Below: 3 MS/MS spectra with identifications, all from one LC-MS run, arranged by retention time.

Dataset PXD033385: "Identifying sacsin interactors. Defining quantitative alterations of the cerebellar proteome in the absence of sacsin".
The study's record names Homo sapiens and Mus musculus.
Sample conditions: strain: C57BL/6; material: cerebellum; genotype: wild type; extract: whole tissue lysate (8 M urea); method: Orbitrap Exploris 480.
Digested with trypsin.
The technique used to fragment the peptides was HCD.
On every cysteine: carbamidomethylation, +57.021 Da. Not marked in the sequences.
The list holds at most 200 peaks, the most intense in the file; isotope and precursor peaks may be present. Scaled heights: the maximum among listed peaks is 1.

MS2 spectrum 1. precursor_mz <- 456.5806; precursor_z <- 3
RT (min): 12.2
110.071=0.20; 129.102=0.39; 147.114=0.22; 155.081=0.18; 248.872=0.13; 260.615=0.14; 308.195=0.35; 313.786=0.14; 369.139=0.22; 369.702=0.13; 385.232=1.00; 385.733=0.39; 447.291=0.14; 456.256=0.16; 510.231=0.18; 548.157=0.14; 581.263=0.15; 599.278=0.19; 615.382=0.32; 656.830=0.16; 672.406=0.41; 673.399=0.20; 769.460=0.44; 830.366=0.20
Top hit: QEQAAAPGPAATKK (fairly confident, 90%)
Fragment annotation:
  129.102 y1-H2O
  147.114 y1
  155.081 int PG
  308.195 y6 2+
  369.139 b3-NH3
  385.232 y8 2+
  385.733 y8 2+ isotope
  447.291 y4
  510.231 b5-H2O
  581.263 b6-H2O
  599.278 b6
  615.382 y6
  672.406 y7
  769.460 y8

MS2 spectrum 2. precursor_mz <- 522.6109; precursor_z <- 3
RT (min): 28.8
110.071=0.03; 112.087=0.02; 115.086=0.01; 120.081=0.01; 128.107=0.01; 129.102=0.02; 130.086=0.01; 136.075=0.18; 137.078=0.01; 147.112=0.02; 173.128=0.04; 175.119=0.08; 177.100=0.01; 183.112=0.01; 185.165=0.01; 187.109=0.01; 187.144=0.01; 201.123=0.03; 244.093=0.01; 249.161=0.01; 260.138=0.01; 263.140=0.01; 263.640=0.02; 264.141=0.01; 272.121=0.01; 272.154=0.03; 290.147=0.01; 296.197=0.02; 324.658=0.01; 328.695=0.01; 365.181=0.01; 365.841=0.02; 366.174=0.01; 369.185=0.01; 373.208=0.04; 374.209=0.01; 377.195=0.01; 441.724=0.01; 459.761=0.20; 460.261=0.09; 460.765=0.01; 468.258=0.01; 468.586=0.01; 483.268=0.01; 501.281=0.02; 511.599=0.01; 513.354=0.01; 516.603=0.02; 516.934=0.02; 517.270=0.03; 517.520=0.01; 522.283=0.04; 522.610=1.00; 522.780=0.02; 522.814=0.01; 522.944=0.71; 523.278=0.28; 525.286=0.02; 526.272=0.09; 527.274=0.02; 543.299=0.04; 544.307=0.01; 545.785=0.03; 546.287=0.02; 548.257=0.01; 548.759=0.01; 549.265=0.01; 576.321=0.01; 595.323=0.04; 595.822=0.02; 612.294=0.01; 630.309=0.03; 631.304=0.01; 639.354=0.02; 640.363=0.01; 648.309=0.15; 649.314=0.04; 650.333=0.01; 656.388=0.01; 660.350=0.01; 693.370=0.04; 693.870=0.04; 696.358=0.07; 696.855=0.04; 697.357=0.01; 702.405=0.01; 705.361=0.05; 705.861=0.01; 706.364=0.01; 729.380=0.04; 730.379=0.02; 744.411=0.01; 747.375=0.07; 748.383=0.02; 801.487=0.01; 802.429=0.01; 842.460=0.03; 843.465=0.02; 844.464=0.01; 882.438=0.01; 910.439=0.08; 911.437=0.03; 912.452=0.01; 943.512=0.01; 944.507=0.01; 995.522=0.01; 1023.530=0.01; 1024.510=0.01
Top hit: YGRVGDVYIPRDR (confident, 99%)
Fragment annotation:
  112.087 R-NH3 immonium
  136.075 Y immonium
  137.078 Y immonium isotope
  175.119 y1
  263.140 int VY
  263.640 y4-NH3 2+
  264.141 y4-NH3 2+ isotope
  272.154 y4 2+
  290.147 y2
  324.658 b6 2+
  328.695 y5 2+
  365.181 b7-H2O 2+
  369.185 int PRD
  374.209 int YIP
  377.195 b3
  459.761 y7 2+
  460.261 y7 2+ isotope
  460.765 y7 2+ 2nd isotope
  468.258 y12 3+
  516.603 prec-H2O 3+
  516.934 prec-NH3 3+
  517.270 y8 2+
  522.610 prec 3+
  522.944 prec 3+ isotope
  523.278 prec 3+ 2nd isotope
  525.286 y4-H2O
  526.272 y4-NH3
  527.274 y4-NH3 isotope
  543.299 y4
  544.307 y4 isotope
  545.785 y9 2+
  546.287 y9 2+ isotope
  595.323 y10 2+
  595.822 y10 2+ isotope
  639.354 y5-NH3
  640.363 y5-NH3 isotope
  648.309 b6
  649.314 b6 isotope
  656.388 y5
  693.370 y12-NH3 2+
  693.870 y12-NH3 2+ isotope
  696.358 b12 2+
  696.855 b12 2+ isotope
  697.357 b12 2+ 2nd isotope
  747.375 b7
  748.383 b7 isotope
  802.429 y6-NH3
  910.439 b8
  911.437 b8 isotope
  1023.530 b9

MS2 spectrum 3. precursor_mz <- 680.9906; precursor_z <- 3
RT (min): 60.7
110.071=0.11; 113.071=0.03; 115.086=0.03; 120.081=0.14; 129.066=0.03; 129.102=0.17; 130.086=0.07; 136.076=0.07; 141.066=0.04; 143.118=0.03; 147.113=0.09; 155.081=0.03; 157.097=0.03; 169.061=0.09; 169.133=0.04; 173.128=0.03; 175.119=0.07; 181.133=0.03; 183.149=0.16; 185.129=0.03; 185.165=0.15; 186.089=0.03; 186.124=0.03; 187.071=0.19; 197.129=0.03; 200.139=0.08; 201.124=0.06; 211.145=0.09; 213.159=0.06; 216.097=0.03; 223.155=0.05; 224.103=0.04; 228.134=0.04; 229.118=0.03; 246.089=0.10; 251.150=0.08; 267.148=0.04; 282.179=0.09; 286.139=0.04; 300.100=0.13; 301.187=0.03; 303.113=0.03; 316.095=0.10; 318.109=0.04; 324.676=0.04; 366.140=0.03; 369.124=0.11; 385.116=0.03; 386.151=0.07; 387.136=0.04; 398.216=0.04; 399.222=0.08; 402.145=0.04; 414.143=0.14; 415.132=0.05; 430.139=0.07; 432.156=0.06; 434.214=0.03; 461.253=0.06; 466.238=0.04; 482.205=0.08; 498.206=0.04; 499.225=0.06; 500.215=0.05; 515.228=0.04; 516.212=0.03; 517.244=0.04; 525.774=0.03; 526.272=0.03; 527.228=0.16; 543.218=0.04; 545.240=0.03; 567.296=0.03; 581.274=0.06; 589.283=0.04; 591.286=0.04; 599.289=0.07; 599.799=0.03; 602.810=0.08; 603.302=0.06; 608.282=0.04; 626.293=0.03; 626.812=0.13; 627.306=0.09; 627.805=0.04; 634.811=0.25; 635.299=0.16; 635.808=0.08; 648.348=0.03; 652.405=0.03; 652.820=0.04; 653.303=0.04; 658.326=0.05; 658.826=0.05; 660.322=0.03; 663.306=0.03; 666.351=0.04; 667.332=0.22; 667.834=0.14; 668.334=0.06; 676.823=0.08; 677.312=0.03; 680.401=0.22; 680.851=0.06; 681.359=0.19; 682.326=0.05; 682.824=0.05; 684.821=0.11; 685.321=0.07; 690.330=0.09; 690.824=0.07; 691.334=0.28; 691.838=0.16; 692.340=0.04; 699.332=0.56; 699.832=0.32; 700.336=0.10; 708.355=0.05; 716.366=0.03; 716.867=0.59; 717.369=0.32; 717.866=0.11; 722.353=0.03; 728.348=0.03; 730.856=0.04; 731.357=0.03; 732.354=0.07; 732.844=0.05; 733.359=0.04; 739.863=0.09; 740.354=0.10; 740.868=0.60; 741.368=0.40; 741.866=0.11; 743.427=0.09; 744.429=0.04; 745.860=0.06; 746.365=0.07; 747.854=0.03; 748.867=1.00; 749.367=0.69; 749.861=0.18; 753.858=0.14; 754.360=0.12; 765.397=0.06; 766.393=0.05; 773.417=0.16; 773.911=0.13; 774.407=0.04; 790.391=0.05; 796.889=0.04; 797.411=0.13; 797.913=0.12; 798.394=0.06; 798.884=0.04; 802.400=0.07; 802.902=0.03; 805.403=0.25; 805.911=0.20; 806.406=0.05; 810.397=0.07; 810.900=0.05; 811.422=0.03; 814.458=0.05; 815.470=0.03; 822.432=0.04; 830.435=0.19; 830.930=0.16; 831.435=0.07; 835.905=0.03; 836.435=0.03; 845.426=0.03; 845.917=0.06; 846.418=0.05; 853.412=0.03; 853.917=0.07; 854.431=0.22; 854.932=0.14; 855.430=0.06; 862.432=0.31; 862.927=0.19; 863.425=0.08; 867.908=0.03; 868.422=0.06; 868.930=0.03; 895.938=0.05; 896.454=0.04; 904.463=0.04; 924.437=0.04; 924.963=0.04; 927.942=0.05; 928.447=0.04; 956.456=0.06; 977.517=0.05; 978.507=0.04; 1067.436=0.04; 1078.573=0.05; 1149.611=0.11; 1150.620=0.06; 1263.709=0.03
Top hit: EGMNIVEAM[Oxidation]ERFGSRNGK (confident, 99%)
Fragment annotation:
  120.081 F immonium
  129.102 y1-H2O
  130.086 y1-NH3
  147.113 y1
  169.061 b2-H2O
  186.124 y2-H2O
  187.071 b2
  300.100 b3-H2O
  303.113 int GMN
  318.109 b3
  414.143 b4-H2O
  415.132 b4-NH3
  432.156 b4
  461.253 y8 2+
  517.244 a5
  525.774 y9 2+
  526.272 y9 2+ isotope
  527.228 b5-H2O
  545.240 b5
  567.296 y10-CH4SO 2+
  599.289 y10 2+
  602.810 y11-CH4SO 2+
  626.293 b6-H2O
  634.811 y11 2+
  667.332 y12-CH4SO 2+
  667.834 y12-CH4SO 2+ isotope
  668.334 y12-CH4SO 2+ 2nd isotope
  690.330 y12-H2O 2+
  699.332 y12 2+
  699.832 y12 2+ isotope
  700.336 y12 2+ 2nd isotope
  716.867 y13-CH4SO 2+
  717.369 y13-CH4SO 2+ isotope
  717.866 y13-CH4SO 2+ 2nd isotope
  739.863 y13-H2O 2+
  740.354 y13-NH3 2+
  748.867 y13 2+
  749.367 y13 2+ isotope
  765.397 y7
  766.393 y7 isotope
  796.889 y14-NH3 2+
  805.403 y14 2+
  805.911 y14 2+ isotope
  806.406 y14 2+ 2nd isotope
  830.435 y15-CH4SO 2+
  830.930 y15-CH4SO 2+ isotope
  831.435 y15-CH4SO 2+ 2nd isotope
  853.412 y15-H2O 2+
  853.917 y15-NH3 2+
  862.432 y15 2+
  862.927 y15 2+ isotope
  863.425 y15 2+ 2nd isotope
  904.463 y8-NH3
  927.942 y16 2+
  928.447 y16 2+ isotope
  956.456 y17 2+